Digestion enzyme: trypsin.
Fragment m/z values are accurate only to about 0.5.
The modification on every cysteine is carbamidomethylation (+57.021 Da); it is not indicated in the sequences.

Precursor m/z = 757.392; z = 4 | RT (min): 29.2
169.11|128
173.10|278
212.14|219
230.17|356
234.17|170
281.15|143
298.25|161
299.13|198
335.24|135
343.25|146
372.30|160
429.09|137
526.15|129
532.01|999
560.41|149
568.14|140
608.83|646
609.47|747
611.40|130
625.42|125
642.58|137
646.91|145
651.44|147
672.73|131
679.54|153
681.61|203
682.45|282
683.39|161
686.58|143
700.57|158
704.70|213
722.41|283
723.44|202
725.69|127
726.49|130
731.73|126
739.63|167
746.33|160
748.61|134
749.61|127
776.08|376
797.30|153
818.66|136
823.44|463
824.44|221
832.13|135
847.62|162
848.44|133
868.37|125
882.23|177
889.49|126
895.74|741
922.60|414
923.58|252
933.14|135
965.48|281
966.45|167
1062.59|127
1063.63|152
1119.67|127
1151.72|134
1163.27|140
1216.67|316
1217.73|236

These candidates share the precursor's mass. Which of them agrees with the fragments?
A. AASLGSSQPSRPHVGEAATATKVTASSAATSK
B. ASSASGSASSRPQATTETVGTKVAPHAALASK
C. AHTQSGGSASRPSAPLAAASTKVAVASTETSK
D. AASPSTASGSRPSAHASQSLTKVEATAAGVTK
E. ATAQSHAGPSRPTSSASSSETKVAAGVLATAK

Option A. Counting the matched b and y ions gives 19 for A, 6 for B, 10 for C, 6 for D and 9 for E.

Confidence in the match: 99%
Explained peaks:
| m/z | ion |
|---|---|
| 234.17 | y2 |
| 335.24 | y3 |
| 651.44 | y7 |
| 722.41 | y8 |
| 823.44 | y9 |
| 922.60 | y10 |
| 1151.72 | y12 |
| 1163.27 | y24 2+ |
| 776.08 | y24 3+ |
| 895.74 | y28 3+ |
| 230.17 | b3 |
| 343.25 | b4 |
| 212.14 | b3-H2O |
| 372.30 | a5 |
| 824.44 | y9 iso1 |
| 923.58 | y10 iso1 |